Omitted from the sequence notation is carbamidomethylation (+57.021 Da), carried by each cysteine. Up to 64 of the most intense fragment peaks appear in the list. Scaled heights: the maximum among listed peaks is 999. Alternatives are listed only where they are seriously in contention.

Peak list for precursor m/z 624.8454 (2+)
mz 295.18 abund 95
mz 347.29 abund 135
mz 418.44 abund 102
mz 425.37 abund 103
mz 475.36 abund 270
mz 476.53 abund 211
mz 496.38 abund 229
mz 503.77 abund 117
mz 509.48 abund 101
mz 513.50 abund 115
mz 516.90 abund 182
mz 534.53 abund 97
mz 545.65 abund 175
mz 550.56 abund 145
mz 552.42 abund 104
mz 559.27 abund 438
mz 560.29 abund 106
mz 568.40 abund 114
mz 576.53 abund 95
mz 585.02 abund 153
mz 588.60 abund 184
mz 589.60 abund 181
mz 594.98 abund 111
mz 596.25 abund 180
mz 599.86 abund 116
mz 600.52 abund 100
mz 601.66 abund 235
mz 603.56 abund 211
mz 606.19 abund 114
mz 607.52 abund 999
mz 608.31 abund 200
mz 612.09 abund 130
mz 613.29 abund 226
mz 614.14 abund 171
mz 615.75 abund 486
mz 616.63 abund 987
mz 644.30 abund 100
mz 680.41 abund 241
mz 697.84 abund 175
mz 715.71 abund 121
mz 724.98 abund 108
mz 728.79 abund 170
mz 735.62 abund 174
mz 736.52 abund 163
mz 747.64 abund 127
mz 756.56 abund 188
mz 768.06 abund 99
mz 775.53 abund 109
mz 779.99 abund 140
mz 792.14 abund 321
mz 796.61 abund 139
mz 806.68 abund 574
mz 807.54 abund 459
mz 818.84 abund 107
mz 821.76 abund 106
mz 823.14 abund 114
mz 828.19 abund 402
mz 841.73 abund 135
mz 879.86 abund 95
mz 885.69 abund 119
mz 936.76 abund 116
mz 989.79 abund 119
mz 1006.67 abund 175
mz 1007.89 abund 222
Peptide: EIAEAFLGATVK (confidence 0.99)
Formula: C57H93N13O18; Precursor error: +0.1 ppm; Observed mass: 1247.676 Da; Stretches of unproven order: E1-I2, A3-E4, T10-K12
Peak annotations: y(8) (806.68); parent-H2O^2+ (615.75); y(5) (475.36); b(5)-H2O (496.38); b(7)-H2O (756.56); y(6) (588.60); y(10) (1006.67); y(7) (735.62); y(3) (347.29); b(4)-H2O (425.37); y(4) (418.44)

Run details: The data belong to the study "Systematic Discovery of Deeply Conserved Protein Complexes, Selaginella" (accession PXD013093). Sample from Selaginella moellendorffii. Conditions of this sample: run type: fraction series; material: green tissue; extract: native protein extract, size exclusion chromatography; fraction: SEC fraction 33. Enzyme used for proteolysis: trypsin. The instrument was Orbitrap Fusion Lumos. Fragments were measured at unit resolution, so match them within 0.5 m/z.